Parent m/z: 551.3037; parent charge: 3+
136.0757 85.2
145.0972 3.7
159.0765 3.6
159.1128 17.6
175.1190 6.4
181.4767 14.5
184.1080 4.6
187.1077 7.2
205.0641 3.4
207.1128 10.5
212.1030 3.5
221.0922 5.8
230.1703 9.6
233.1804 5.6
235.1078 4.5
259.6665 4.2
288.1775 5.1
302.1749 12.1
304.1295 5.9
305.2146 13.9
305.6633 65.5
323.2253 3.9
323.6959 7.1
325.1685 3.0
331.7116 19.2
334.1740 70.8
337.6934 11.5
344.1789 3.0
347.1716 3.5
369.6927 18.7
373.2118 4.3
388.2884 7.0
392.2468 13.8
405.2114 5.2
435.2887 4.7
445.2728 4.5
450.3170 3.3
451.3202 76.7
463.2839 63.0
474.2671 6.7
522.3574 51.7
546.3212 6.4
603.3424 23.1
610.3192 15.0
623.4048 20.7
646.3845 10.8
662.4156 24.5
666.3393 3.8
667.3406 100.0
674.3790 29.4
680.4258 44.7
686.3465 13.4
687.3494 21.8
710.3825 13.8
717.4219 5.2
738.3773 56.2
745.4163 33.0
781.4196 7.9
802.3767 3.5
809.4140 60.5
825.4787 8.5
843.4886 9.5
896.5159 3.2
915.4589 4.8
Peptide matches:
1. (tmtpro)-SAM(ox)GAAYGTAK(tmtpro) (0.99)
Monoisotopic mass: 1650.8896 Da | Matched intensity: 68% | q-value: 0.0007 | Peptide ends: one end was not made by the enzyme | Residues whose order the peaks leave open: none
Fragment assignments: 136.0757 = imm. Y, 159.0765 = internal GT, 205.0641 = internal M(ox)G, 207.1128 = internal AY-CO, 221.0922 = internal YG, 235.1078 = internal AY, 305.2146 = whole tag, 331.7116 = y4-H2O(2+), 392.2468 = b1, 435.2887 = a2, 445.2728 = b2-H2O, 451.3202 = y1, 463.2839 = b2, 522.3574 = y2, 546.3212 = b3-CH4SO, 603.3424 = b4-CH4SO, 610.3192 = b3, 623.4048 = y3, 662.4156 = y4-H2O, 667.3406 = b4, 674.3790 = b5-CH4SO, 680.4258 = y4, 710.3825 = a5, 738.3773 = b5, 745.4163 = b6-CH4SO, 781.4196 = a6, 809.4140 = b6, 825.4787 = y5-H2O, 843.4886 = y5, 896.5159 = y6-H2O

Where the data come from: Species in the dataset: Homo sapiens and Mus musculus. Digestion: trypsin. Instrument: Orbitrap Eclipse, HCD.